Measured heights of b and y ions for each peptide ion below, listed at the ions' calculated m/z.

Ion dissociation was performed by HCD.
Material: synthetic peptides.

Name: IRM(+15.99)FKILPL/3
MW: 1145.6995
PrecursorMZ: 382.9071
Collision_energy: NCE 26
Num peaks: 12
132.102 7 y1
229.155 21 y2
270.192 1 b2
346.699 7 b5^2
403.241 54 b6^2
417.228 2 b3
459.783 100 b7^2
508.310 6 b8^2
517.315 1 y8^2
564.296 7 b4
692.391 19 b5
805.475 19 b6

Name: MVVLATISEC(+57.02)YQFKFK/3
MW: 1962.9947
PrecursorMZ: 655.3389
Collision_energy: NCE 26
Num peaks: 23
147.113 6 y1
231.116 47 b2
294.181 6 y2
330.185 14 b3
422.276 2 y3
443.269 2 b4
514.306 1 b5
569.345 2 y4
618.790 6 y9^2
675.332 8 y10^2
697.403 1 y5
725.855 22 y11^2
761.374 51 y12^2
817.916 51 y13^2
860.466 6 y6
867.450 100 y14^2
916.984 19 y15^2
1020.497 6 y7
1149.540 5 y8
1236.572 16 y9
1349.656 2 y10
1450.703 2 y11
1521.741 1 y12

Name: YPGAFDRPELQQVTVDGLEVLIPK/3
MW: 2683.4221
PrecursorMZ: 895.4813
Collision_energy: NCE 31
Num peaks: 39
147.113 12 y1
244.166 100 y2
261.123 12 b2
318.145 8 b3
357.250 10 y3
389.182 8 b4
470.334 4 y4
517.241 4 b9^2
569.402 4 y5
573.783 3 b10^2
637.812 15 b11^2
651.277 2 b6
698.445 2 y6
701.841 35 b12^2
751.375 11 b13^2
801.899 7 b14^2
807.378 5 b7
851.433 3 b15^2
868.550 10 y8
908.947 7 b16^2
937.458 12 b17^2
939.533 2 y17^2
983.577 19 y9
994.000 4 b18^2
1017.583 24 y18^2
1033.474 5 b9
1058.521 12 b19^2
1082.646 9 y10
1108.055 3 b20^2
1146.558 9 b10
1148.631 6 y20^2
1164.597 2 b21^2
1183.693 18 y11
1212.660 5 y22^2
1261.187 2 y23^2
1274.616 14 b11
1282.762 4 y12
1402.675 7 b12
1501.743 6 b13

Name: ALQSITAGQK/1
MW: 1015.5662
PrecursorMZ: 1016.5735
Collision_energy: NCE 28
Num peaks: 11
332.193 28 y3
400.219 27 b4
403.230 53 y4
504.278 100 y5
513.303 14 b5
614.351 19 b6
617.362 30 y6
685.388 17 b7
704.394 40 y7
832.452 18 y8
870.468 16 b9

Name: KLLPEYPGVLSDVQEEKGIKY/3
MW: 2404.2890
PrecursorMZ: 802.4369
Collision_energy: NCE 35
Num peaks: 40
182.081 20 y1
242.186 26 b2
310.176 81 y2
355.270 100 b3
421.245 2 b7^2
423.260 5 y3
449.755 5 b8^2
452.323 4 b4
480.282 16 y4
497.764 3 y8^2
499.289 7 b9^2
547.298 5 y9^2
555.832 2 b10^2
581.366 17 b5
599.348 2 b11^2
604.812 4 y10^2
608.377 29 y5
648.328 6 y11^2
704.870 5 y12^2
737.419 16 y6
744.429 48 b6
754.404 2 y13^2
782.914 2 y14^2
831.441 31 y15^2
866.462 19 y7
898.503 49 b8
912.973 12 y16^2
977.494 15 y17^2
992.025 4 b18^2
994.520 17 y8
997.572 49 b9
1026.020 12 y18^2
1082.562 4 y19^2
1093.589 12 y9
1110.656 6 b10
1208.616 9 y10
1295.648 17 y11
1312.715 8 b12
1408.732 7 y12
1411.783 2 b13

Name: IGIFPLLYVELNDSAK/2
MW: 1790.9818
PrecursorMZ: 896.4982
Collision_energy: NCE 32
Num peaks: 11
171.113 24 b2
284.197 54 b3
534.252 25 y5
647.336 14 y6
681.369 18 y12^2
776.378 15 y7
875.447 19 y8
1038.510 66 y9
1151.594 23 y10
1264.678 21 y11
1361.731 100 y12